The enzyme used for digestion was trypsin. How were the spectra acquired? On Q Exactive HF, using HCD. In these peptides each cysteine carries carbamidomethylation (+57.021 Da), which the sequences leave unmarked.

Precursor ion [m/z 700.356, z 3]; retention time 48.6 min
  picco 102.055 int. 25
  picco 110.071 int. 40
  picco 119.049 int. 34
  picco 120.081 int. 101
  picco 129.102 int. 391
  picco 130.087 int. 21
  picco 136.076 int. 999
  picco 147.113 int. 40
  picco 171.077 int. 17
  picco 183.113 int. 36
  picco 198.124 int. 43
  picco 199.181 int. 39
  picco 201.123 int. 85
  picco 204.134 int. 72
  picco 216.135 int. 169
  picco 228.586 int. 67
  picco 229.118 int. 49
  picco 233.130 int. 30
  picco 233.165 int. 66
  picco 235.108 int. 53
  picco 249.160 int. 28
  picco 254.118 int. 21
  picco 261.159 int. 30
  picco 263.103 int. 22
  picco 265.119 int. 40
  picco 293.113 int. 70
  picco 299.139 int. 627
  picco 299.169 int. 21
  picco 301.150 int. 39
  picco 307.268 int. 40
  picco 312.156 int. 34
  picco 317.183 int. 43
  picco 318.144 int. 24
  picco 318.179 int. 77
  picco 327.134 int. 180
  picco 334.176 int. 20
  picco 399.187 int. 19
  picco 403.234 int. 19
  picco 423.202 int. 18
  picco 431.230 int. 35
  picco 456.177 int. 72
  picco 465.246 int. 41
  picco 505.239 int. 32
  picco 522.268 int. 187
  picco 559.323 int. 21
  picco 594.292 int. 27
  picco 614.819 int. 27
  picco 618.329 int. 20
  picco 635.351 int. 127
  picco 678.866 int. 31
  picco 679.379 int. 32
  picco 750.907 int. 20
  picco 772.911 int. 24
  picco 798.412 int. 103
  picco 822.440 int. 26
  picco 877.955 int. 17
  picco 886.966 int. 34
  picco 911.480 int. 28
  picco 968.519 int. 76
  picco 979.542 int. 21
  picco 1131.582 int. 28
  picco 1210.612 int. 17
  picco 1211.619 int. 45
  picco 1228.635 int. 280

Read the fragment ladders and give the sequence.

The precursor, m/z 700.356 with charge state 3+, has neutral mass 2098.046 Da.

y series, read from the C-terminus, beginning at water plus a proton (19.018):
y1 147.113: +128.095 = K
y2 204.134: +57.021 = G
y3 318.179: +114.045 = N
y4 465.246: +147.067 = F
y5 522.268: +57.022 = G
y6 635.351: +113.083 = L/I
y7 798.412: +163.061 = Y
y9 968.519: +170.107 = a gap that fits A + V, or G + L/I (order open)
y10 1131.582: +163.063 = Y
y11 1228.635: +97.053 = P
Remaining mass between the last y ion and MH+: 870.42 = a gap of unknown composition

Reading from the N-terminal end, the b series starts at a proton (1.007):
b2 327.134: +326.127 = perhaps Y + Y
b3 456.177: +129.043 = E

The complement of y 1228.635 lies 415.25 from b 456.177: a gap of unknown composition

Partial sequence: (326.127 Da)E(415.25 Da)PY(170.107 Da)YLGFNGK. Any L could be I.

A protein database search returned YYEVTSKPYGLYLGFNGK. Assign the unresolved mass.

- YY: calculated 326.127, observed 326.127
- VTSK: calculated 415.243, observed 415.25
- GL: calculated 170.106, observed 170.107
Peptide mass: 2098.041 Da (calculated).

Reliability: almost certain, 99%
Assigned peaks: y1 = 147.113 | y2 = 204.134 | y3 = 318.179 | y4 = 465.246 | y4++ = 233.130 | y5 = 522.268 | y6 = 635.351 | y7 = 798.412 | y9 = 968.519 | y10 = 1131.582 | y11 = 1228.635 | y11++ = 614.819 | y12++ = 678.866 | y14++ = 772.911 | y15++ = 822.440 | y16++ = 886.966 | b2 = 327.134 | b3 = 456.177 | y1-H2O = 129.102 | y1-NH3 = 130.087 | y3-NH3 = 301.150 | y5-NH3 = 505.239 | y6-NH3 = 618.329 | y11-NH3 = 1211.619 | y16-H2O++ = 877.955 | a2 = 299.139 | internal VT-H2O = 183.113 | internal SK-H2O = 198.124 | internal VT = 201.123 | internal SK = 216.135 | internal EV = 229.118 | internal YE-CO = 265.119 | internal YE = 293.113 | internal TSK-H2O = 299.169 | internal TSK = 317.183 | internal PYG = 318.144 | internal YGL = 334.176 | internal PYGL = 431.230 | internal PYGLY = 594.292 | imm(E) = 102.055 | imm(F) = 120.081 | imm(Y) = 136.076